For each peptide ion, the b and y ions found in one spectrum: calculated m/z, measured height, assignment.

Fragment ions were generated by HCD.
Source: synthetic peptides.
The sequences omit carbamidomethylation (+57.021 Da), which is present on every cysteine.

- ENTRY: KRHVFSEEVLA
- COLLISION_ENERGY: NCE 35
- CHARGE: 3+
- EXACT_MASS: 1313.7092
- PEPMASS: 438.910
M/Z | Relative | Annotation
---: | ---: | ---:
203.139 | 260 | y2
285.203 | 20 | b2
334.703 | 30 | b5++
378.219 | 50 | b6++
422.262 | 30 | b3
442.741 | 250 | b7++
507.262 | 999 | b8++
521.331 | 80 | b4
556.796 | 340 | b9++
613.338 | 10 | b10++
668.399 | 80 | b5
755.431 | 20 | b6
884.474 | 50 | b7
1013.516 | 180 | b8
1112.585 | 20 | b9

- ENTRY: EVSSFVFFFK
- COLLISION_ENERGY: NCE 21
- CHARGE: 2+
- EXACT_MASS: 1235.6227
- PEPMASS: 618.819
M/Z | Relative | Annotation
---: | ---: | ---:
147.113 | 100 | y1
229.118 | 320 | b2
294.181 | 270 | y2
316.150 | 20 | b3
417.731 | 20 | y6++
441.250 | 310 | y3
461.247 | 20 | y7++
504.763 | 190 | y8++
550.251 | 20 | b5
588.318 | 729 | y4
649.319 | 20 | b6
687.386 | 529 | y5
796.388 | 20 | b7
834.455 | 360 | y6
921.487 | 220 | y7
1008.519 | 999 | y8
1107.587 | 10 | y9

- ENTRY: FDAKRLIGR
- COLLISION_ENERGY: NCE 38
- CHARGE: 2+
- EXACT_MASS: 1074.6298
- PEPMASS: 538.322
M/Z | Relative | Annotation
---: | ---: | ---:
175.119 | 519 | y1
232.140 | 80 | y2
263.103 | 150 | b2
307.708 | 40 | y5++
345.224 | 80 | y3
371.756 | 20 | y6++
407.275 | 999 | y7++
422.756 | 20 | b7++
458.309 | 170 | y4
464.788 | 50 | y8++
618.336 | 30 | b5
731.420 | 20 | b6
844.504 | 30 | b7
901.525 | 60 | b8

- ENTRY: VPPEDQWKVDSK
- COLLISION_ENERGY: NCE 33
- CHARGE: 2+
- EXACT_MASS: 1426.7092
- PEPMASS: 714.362
M/Z | Relative | Annotation
---: | ---: | ---:
147.113 | 40 | y1
197.128 | 170 | b2
234.145 | 200 | y2
349.172 | 70 | y3
448.240 | 40 | y4
576.335 | 50 | y5
616.301 | 220 | y10++
664.828 | 999 | y11++
762.414 | 40 | y6
852.389 | 10 | b7
890.473 | 40 | y7
980.484 | 30 | b8
1005.500 | 50 | y8
1079.552 | 10 | b9
1134.543 | 40 | y9
1194.579 | 20 | b10
1231.595 | 460 | y10
1328.648 | 20 | y11

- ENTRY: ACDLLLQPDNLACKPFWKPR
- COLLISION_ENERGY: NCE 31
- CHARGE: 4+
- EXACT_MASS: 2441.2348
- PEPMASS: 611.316
M/Z | Relative | Annotation
---: | ---: | ---:
175.119 | 30 | y1
232.075 | 140 | b2
272.172 | 110 | y2
347.102 | 220 | b3
400.267 | 60 | y3
415.737 | 50 | y6++
460.186 | 160 | b4
479.785 | 30 | y7++
543.617 | 270 | y13+++
559.800 | 60 | y8++
573.270 | 250 | b5
586.346 | 50 | y4
595.319 | 200 | y9++
651.861 | 70 | y10++
686.354 | 100 | b6
708.882 | 220 | y11++
733.414 | 30 | y5
766.396 | 110 | y12++
814.922 | 999 | y13++
830.467 | 340 | y6
878.951 | 50 | y14++
935.493 | 50 | y15++
958.562 | 50 | y7
992.035 | 20 | y16++
1118.593 | 80 | y8
1189.630 | 70 | y9

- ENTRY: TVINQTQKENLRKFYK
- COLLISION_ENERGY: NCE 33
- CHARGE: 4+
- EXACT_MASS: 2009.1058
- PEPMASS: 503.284
M/Z | Relative | Annotation
---: | ---: | ---:
147.113 | 438 | y1
201.123 | 510 | b2
310.176 | 112 | y2
457.245 | 51 | y3
484.787 | 71 | y7++
485.609 | 31 | y11+++
528.295 | 71 | y12+++
549.309 | 173 | y8++
566.309 | 571 | y13+++
604.004 | 999 | y14+++
613.356 | 163 | y9++
637.027 | 122 | y15+++
677.385 | 204 | y10++
727.909 | 550 | y11++
785.415 | 102 | b7
791.939 | 367 | y12++
848.960 | 652 | y13++
905.502 | 31 | y14++
968.568 | 41 | y7
1097.610 | 51 | y8
1225.705 | 31 | y9

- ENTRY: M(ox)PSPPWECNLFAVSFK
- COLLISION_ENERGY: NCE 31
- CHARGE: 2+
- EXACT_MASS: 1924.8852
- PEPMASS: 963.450
M/Z | Relative | Annotation
---: | ---: | ---:
147.113 | 60 | y1
245.095 | 310 | b2
294.181 | 80 | y2
332.127 | 120 | b3
381.213 | 210 | y3
480.282 | 90 | y4
551.319 | 60 | y5
698.387 | 80 | y6
749.363 | 100 | y12++
797.890 | 999 | y13++
811.471 | 20 | y7
841.406 | 60 | y14++
1085.545 | 90 | y9
1214.587 | 110 | y10
1400.667 | 40 | y11
1497.719 | 140 | y12
1594.772 | 220 | y13
1681.804 | 20 | y14

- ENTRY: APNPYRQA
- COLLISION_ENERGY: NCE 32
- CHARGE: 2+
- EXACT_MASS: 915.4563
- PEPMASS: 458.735
M/Z | Relative | Annotation
---: | ---: | ---:
169.097 | 90 | b2
283.140 | 30 | b3
317.669 | 130 | y5++
374.215 | 40 | y3
374.690 | 20 | y6++
423.217 | 110 | y7++
537.278 | 70 | y4
634.331 | 999 | y5
748.374 | 450 | y6
845.426 | 50 | y7

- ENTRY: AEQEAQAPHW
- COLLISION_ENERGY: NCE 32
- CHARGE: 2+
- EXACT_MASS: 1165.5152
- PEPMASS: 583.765
M/Z | Relative | Annotation
---: | ---: | ---:
201.087 | 390 | b2
205.097 | 50 | y1
329.146 | 330 | b3
342.156 | 619 | y2
439.209 | 999 | y3
458.188 | 100 | b4
510.246 | 440 | y4
638.305 | 150 | y5
709.342 | 639 | y6
838.384 | 470 | y7
966.443 | 170 | y8

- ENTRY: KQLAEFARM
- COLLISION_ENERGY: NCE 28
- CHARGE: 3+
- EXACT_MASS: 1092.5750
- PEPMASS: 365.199
M/Z | Relative | Annotation
---: | ---: | ---:
150.058 | 50 | y1
221.145 | 10 | b4++
257.161 | 90 | b2
262.636 | 170 | y4++
306.159 | 190 | y2
370.245 | 539 | b3
377.197 | 939 | y3
441.282 | 470 | b4
524.265 | 999 | y4
570.325 | 280 | b5
653.308 | 210 | y5
717.393 | 10 | b6
724.345 | 20 | y6